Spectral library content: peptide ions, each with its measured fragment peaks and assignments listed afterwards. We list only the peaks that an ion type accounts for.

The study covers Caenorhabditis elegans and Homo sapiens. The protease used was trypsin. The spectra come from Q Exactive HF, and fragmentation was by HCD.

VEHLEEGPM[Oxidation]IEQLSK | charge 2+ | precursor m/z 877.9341
129.1013   147 [y1-H2O]
130.0857   69 [y1-NH3]
147.1122   111 [y1]
201.1228   77 [a2]
216.1338   68 [y2-H2O]
223.1558   219 [internal HL-CO]
234.1442   301 [y2]
251.1488   270 [internal HL]
267.1082   146 [internal EH]
347.2274   134 [y3]
348.1648   105 [b3-H2O]
362.1819   136 [internal EHL-H2O]
366.1761   999 [b3]
380.1917   123 [internal EHL]
451.2645   91 [a4]
475.2839   134 [y4]
479.2629   212 [b4]
509.2334   83 [internal EHLE]
604.3257   170 [y5]
608.3041   207 [b5]
731.8725   80 [y13-CH4SO++]
737.3423   214 [b6]
763.8703   71 [y13++]
764.3776   115 [y13++ 13C]
897.5058   69 [y8-CH4SO]
961.4930   86 [y8]
1018.5036   189 [y9]
1083.5568   109 [y10-CH4SO]
1147.5663   120 [y10]
1212.6058   133 [y11-CH4SO]
1258.5984   69 [y11-H2O]
1276.6089   145 [y11]
1325.6906   102 [y12-CH4SO]
1389.7009   126 [y12]
Estimated confidence: very high, 99%

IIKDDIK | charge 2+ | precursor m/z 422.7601
84.0806   650 [K-NH3 immonium]
86.0962   999 [L/I immonium]
129.1019   586 [y1-H2O]
130.0861   162 [y1-NH3]
147.1125   298 [y1]
199.1800   279 [a2]
375.2242   43 [y3]
490.2499   82 [y4]
618.3466   66 [y5]
Estimated confidence: very high, 98%

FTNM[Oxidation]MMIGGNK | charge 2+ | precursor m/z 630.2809
120.0804   999 [F immonium]
129.1018   460 [y1-H2O]
130.0858   179 [y1-NH3]
147.1128   272 [y1]
198.0868   88 [internal TN-H2O]
216.0974   108 [internal TN]
221.1279   285 [a2]
249.1230   128 [b2]
262.0855   135 [internal NM[Oxidation]]
375.1947   436 [y4]
393.1244   86 [internal NM[Oxidation]M]
488.2827   210 [y5]
619.3229   207 [y6]
750.3640   213 [y7]
947.4460   79 [y9-CH4SO]
Estimated confidence: very high, 98%

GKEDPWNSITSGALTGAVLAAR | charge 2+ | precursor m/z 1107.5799
175.1185   200 [y1]
186.1229   185 [b2]
213.0865   137 [internal DP]
246.1556   97 [y2]
297.1567   79 [b3-H2O]
315.1670   101 [b3]
317.1924   154 [y3]
398.1812   240 [internal PWN]
430.1909   475 [b4]
430.2739   150 [y4]
485.2149   116 [internal PWNS]
529.3430   81 [y5]
657.4055   162 [y7]
713.3209   146 [b6]
758.4522   271 [y8]
810.3462   92 [b7-NH3]
827.3657   103 [b7]
871.5373   195 [y9]
892.9833   97 [y18++]
914.4062   97 [b8]
942.5735   110 [y10]
999.5965   357 [y11]
1010.4718   121 [b9-NH3]
1027.4878   115 [b9]
1086.6245   444 [y12]
1098.5743   75 [parent-H2O++]
1099.0759   155 [parent-NH3++]
1187.6705   999 [y13]
1300.7546   311 [y14]
1387.7833   504 [y15]
1501.8271   375 [y16]
1687.8954   105 [y17]
1784.9514   412 [y18]
Estimated confidence: very high, 99%